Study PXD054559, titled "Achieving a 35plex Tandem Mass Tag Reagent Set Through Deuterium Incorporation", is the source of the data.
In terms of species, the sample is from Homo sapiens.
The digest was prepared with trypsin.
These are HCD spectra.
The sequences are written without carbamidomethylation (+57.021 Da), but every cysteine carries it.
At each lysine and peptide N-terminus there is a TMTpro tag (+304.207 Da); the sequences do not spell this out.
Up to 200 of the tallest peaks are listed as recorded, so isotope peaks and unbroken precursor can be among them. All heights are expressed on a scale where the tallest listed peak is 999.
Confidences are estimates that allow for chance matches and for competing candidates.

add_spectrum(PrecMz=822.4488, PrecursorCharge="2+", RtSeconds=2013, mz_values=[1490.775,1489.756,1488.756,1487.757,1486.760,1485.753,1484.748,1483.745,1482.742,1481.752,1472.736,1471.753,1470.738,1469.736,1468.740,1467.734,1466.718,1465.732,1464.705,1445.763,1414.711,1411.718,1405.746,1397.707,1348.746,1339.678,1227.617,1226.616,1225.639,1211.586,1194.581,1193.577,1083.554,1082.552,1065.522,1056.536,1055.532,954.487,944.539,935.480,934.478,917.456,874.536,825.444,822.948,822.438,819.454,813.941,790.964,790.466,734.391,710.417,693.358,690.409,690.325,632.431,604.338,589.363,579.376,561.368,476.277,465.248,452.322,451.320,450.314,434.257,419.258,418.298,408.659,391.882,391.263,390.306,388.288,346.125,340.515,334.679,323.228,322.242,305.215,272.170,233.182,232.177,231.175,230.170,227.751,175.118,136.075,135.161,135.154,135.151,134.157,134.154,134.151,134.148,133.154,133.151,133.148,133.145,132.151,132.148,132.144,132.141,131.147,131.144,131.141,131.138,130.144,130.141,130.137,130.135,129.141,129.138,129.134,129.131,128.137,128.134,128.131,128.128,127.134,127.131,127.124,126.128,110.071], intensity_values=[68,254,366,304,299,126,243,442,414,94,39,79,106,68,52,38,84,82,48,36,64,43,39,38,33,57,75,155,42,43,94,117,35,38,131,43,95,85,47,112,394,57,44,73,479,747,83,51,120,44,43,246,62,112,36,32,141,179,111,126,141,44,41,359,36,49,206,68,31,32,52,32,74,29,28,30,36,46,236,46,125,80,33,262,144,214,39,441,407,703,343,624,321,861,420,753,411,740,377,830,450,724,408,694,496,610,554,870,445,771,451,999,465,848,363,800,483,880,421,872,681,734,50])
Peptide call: NGLTEDMQK
ID confidence: 99%
Molecular formula: C57[13C]14H120N14[15N]4O23S
Theoretical neutral mass: 1642.8846 Da
Mass error: -0.9 ppm
Neutral mass: 1642.883 Da
Order not fixed by the main ion series: none
Peak labels:
126.128 tag reporter
127.124 tag reporter
127.131 tag reporter
127.134 tag reporter
128.128 tag reporter
128.131 tag reporter
128.134 tag reporter
128.137 tag reporter
129.131 tag reporter
129.134 tag reporter
129.138 tag reporter
129.141 tag reporter
130.135 tag reporter
130.137 tag reporter
130.141 tag reporter
130.144 tag reporter
131.138 tag reporter
131.141 tag reporter
131.144 tag reporter
131.147 tag reporter
132.141 tag reporter
132.144 tag reporter
132.148 tag reporter
132.151 tag reporter
133.145 tag reporter
133.148 tag reporter
133.151 tag reporter
133.154 tag reporter
134.148 tag reporter
134.151 tag reporter
134.154 tag reporter
134.157 tag reporter
135.151 tag reporter
135.154 tag reporter
135.161 tag reporter
305.215 cleaved tag
346.125 internal TED
391.263 a1
419.258 b1
451.320 y1
452.322 y1 isotope
476.277 b2
561.368 a3
579.376 y2
589.363 b3
690.409 b4
710.417 y3
813.941 parent-NH3++
819.454 b5
825.444 y4
917.456 b6-NH3
934.478 b6
935.480 b6 isotope
954.487 y5
1055.532 y6
1056.536 y6 isotope
1065.522 b7
1193.577 b8
1194.581 b8 isotope
1225.639 y8